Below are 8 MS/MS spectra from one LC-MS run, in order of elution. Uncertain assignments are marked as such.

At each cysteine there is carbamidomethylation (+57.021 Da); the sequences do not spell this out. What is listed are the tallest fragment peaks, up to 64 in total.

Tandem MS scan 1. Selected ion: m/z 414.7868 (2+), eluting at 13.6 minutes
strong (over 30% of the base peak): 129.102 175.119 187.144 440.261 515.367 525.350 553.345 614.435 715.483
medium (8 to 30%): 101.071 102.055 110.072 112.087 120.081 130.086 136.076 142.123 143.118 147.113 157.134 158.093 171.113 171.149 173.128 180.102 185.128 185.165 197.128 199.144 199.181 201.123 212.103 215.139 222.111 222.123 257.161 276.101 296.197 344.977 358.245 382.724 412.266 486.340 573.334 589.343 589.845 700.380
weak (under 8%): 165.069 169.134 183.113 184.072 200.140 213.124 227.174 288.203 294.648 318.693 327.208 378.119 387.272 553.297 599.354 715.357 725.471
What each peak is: no assignments
Possible sequences: no reliable match

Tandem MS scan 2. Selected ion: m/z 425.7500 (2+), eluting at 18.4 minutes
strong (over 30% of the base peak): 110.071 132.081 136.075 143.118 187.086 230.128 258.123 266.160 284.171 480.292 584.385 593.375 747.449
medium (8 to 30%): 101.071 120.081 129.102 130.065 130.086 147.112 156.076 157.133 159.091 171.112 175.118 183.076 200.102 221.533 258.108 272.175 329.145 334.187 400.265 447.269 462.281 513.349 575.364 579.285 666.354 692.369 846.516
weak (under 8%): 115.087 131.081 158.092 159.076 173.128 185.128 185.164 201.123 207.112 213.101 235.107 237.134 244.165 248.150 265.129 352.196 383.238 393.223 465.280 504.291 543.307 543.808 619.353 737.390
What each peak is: 110.07 is imm. H, 129.10 is y1-H2O, 130.09 is y1-NH3, 147.11 is y1, 159.09 is imm. W, 230.13 is a2, 258.12 is b2, 266.16 is y2-H2O, 284.17 is y2, 334.19 is internal-PVH, 383.24 is y3, 447.27 is internal-LPVH, 462.28 is y4-H2O, 480.29 is y4, 593.38 is y5
Possible sequences:
  AWLPVHK (prob. 95%)
Calculated monoisotopic mass: 849.4861 Da
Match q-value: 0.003

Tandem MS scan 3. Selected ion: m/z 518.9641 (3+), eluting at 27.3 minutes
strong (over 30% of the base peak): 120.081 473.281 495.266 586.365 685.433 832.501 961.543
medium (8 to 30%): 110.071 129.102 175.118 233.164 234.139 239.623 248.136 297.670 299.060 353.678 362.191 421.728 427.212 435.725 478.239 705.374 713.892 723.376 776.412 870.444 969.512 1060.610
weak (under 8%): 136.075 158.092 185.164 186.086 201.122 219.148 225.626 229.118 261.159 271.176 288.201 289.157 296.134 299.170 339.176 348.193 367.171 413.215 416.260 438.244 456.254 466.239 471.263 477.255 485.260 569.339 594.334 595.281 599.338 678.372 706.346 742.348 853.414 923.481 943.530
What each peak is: 110.07 is imm. H, 120.08 is b3-H2O^2+, 158.09 is y1-NH3, 175.12 is y1, 186.09 is internal-GQ, 201.12 is internal-VE-CO, 229.12 is internal-VE, 239.62 is b5-NH3^2+, 248.14 is b5^2+, 271.18 is y2-NH3, 288.20 is y2, 289.16 is b6-NH3^2+, 296.13 is internal-GTH, 297.67 is b6^2+, 299.17 is internal-LGQ, 353.68 is b7-NH3^2+, 362.19 is b7^2+, 367.17 is internal-AGTH, 416.26 is y3, 427.21 is b8-NH3^2+, 435.73 is b8^2+, 456.25 is y4-NH3, 473.28 is y4, 477.26 is b5-H2O, 478.24 is b5-NH3, 485.26 is b9^2+, 495.27 is b5, 569.34 is y5-NH3, 586.37 is y5, 594.33 is b6, 599.34 is y10^2+, 678.37 is y12^2+, 685.43 is y6, 706.35 is b7-NH3, 713.89 is y13^2+, 723.38 is b7, 832.50 is y7, 853.41 is b8-NH3, 870.44 is b8, 943.53 is y8-H2O, 961.54 is y8, 969.51 is b9, 1060.61 is y9
Possible sequences:
  KAGTHVEFVLGQIR (prob. 99%)
Calculated monoisotopic mass: 1553.8678 Da
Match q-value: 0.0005

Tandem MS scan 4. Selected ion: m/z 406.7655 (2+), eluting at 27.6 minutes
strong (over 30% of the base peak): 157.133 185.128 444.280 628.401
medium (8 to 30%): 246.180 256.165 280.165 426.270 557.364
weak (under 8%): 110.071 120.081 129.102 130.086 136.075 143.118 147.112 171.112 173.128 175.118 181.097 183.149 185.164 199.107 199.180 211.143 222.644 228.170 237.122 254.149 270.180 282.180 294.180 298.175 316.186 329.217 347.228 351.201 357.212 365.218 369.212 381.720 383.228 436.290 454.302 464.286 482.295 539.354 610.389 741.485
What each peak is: 129.10 is y1-H2O, 130.09 is y1-NH3, 147.11 is y1, 157.13 is a2, 171.11 is internal-PT-CO, 181.10 is internal-PT-H2O, 183.15 is internal-LP-CO, 185.13 is b2, 199.11 is internal-PT, 211.14 is internal-LP, 222.64 is y4^2+, 228.17 is a3, 246.18 is y2, 256.17 is b3, 270.18 is y5-H2O^2+, 280.17 is internal-PTV-H2O, 282.18 is internal-ALP, 298.18 is internal-PTV, 329.22 is y3-H2O, 347.23 is y3, 383.23 is internal-ALPT, 426.27 is y4-H2O, 444.28 is y4, 539.35 is y5-H2O, 557.36 is y5, 610.39 is y6-H2O, 628.40 is y6, 741.49 is y7
Possible sequences:
  ALALPTVK (prob. 99%)
Calculated monoisotopic mass: 811.5167 Da
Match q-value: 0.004

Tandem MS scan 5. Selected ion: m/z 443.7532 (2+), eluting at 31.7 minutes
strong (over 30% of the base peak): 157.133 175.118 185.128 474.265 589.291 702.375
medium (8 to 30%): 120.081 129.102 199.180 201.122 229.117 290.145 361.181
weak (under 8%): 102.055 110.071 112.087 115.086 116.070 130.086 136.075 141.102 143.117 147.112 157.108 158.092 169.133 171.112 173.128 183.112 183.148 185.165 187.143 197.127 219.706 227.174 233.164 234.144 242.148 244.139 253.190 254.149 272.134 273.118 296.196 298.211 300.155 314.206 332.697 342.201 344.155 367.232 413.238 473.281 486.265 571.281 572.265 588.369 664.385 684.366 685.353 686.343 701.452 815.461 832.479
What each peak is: 112.09 is imm. R-NH3, 157.11 is y1-H2O, 157.13 is a2, 158.09 is y1-NH3, 175.12 is y1, 185.13 is b2, 199.18 is internal-LL-CO, 201.12 is internal-LD-CO, 227.17 is internal-LL, 229.12 is internal-LD, 272.13 is y2-H2O, 273.12 is y2-NH3, 290.15 is y2, 298.21 is b3, 300.16 is internal-DLA, 342.20 is internal-LLD, 344.16 is y3-NH3, 361.18 is y3, 413.24 is b4, 474.27 is y4, 571.28 is y5-H2O, 572.27 is y5-NH3, 589.29 is y5, 684.37 is y6-H2O, 685.35 is y6-NH3, 702.38 is y6, 815.46 is y7
Possible sequences:
  ALLDLADR (prob. 99%)
Calculated monoisotopic mass: 885.4920 Da
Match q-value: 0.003

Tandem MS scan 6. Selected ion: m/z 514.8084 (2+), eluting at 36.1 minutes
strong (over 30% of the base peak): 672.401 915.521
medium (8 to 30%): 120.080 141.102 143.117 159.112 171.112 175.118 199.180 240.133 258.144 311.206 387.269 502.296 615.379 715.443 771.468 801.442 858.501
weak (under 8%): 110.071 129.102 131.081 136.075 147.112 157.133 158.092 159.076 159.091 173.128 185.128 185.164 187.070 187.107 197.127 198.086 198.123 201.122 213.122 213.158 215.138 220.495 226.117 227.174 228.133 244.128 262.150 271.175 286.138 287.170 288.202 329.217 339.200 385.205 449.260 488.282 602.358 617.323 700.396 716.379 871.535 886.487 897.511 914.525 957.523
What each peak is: 143.12 is a2, 158.09 is y1-NH3, 159.11 is internal-SV-CO, 171.11 is b2, 175.12 is y1, 185.16 is internal-VL-CO, 187.11 is internal-SV, 213.16 is internal-VL, 226.12 is internal-GSV-H2O, 240.13 is b3-H2O, 244.13 is internal-GSV, 258.14 is b3, 271.18 is y2-NH3, 286.14 is internal-GLD, 288.20 is y2, 339.20 is b4-H2O, 385.21 is internal-VGLD, 387.27 is y3, 449.26 is y9-H2O^2+, 502.30 is y4, 615.38 is y5, 672.40 is y6, 771.47 is y7, 858.50 is y8, 897.51 is y9-H2O, 915.52 is y9
Possible sequences:
  LGSVGLDVLR (prob. 99%)
Calculated monoisotopic mass: 1027.6026 Da
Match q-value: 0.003

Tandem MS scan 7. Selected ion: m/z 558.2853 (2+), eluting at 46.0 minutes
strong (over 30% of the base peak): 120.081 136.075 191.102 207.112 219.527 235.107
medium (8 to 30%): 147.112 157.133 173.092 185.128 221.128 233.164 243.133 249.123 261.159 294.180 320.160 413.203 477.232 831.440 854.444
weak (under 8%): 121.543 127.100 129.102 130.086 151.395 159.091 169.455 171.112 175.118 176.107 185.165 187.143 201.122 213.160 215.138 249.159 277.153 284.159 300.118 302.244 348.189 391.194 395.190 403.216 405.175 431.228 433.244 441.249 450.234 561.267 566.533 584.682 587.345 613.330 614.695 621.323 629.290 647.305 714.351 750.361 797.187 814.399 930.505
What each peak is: no assignments
Possible sequences: unassigned

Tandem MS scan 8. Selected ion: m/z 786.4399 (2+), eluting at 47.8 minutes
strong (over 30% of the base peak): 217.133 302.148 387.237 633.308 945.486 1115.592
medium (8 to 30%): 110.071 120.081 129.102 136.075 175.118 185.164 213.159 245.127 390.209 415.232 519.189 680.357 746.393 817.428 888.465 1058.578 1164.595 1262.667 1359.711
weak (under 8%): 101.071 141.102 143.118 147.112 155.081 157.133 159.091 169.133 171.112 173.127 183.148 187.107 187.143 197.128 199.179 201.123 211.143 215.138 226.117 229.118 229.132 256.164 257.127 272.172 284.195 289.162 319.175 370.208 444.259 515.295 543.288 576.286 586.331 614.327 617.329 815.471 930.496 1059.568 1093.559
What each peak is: 120.08 is imm. F, 159.09 is imm. W, 175.12 is y1, 199.18 is a2, 256.16 is internal-AAI, 289.16 is y3, 302.15 is internal-PFG, 390.21 is y4, 415.23 is internal-IPFG, 576.29 is y5, 633.31 is y6, 746.39 is y7, 817.43 is y8, 888.47 is y9, 945.49 is y10
Possible sequences:
  LIPFGVGAAIGWTGGR (prob. 99%)
Calculated monoisotopic mass: 1570.8620 Da
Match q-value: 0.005

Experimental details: Sample details: organism: Homo sapiens; material: ancient dental calculus; protein fraction: insoluble (GuHCl). Protease: trypsin.